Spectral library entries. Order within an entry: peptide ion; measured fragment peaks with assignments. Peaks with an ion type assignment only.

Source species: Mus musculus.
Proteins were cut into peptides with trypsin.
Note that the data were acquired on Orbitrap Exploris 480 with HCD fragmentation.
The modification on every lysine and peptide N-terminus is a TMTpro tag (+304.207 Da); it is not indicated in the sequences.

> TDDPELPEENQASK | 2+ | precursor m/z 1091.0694
636.320:1.000 [b3]
1207.640:0.475 [y8+i]
1206.637:0.331 [y8]
451.323:0.294 [y1]
862.416:0.287 [b5]
975.501:0.261 [b6]
521.292:0.201 [b2]
538.356:0.189 [y2]
305.216:0.138 [tag ion]
851.497:0.129 [y5]
406.265:0.122 [b1]
1545.822:0.108 [y11]
609.393:0.104 [y3]
947.505:0.103 [a6]
980.538:0.093 [y6]
1320.726:0.080 [y9+i]
834.423:0.070 [a5]
737.451:0.055 [y4]
1189.620:0.055 [y8-NH3]
1528.801:0.052 [y11-NH3]
1319.722:0.051 [y9]
618.310:0.043 [b3-H2O]
340.189:0.041 [int. PEL]
227.104:0.036 [int. PE]
720.430:0.035 [y4-NH3]
Estimated confidence: 99%